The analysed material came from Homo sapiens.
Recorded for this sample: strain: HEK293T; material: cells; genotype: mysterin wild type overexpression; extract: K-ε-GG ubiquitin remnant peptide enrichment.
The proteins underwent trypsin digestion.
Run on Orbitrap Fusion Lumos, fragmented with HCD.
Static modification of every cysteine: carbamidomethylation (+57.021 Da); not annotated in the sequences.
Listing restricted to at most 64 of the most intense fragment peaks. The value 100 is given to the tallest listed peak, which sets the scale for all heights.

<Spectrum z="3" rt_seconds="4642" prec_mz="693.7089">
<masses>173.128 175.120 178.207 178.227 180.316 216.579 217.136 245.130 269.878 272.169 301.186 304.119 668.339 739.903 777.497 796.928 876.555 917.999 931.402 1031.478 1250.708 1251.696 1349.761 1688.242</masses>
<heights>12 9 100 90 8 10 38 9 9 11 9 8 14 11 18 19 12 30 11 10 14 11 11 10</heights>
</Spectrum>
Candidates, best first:
  MIK(gg)NEVDMQVLHLLGPK (confidence 99%)
Modified residues: a diglycine remnant of ubiquitin on K3 | Formula: C91H155N25O26S2 | Theoretical neutral mass: 2078.1017 Da | Precursor mass error: +1.5 ppm | Share of listed intensity explained: 35% | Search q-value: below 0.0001 | Protein's organism: Homo sapiens
Fragment matches: a2 at 217.136 | y15^2 at 917.999 | y14^2 at 796.928 | y7 at 777.497 | y11 at 1250.708 | y8 at 876.555 | y13^2 at 739.903 | y12 at 1349.761 | b2 at 245.130 | y3 at 301.186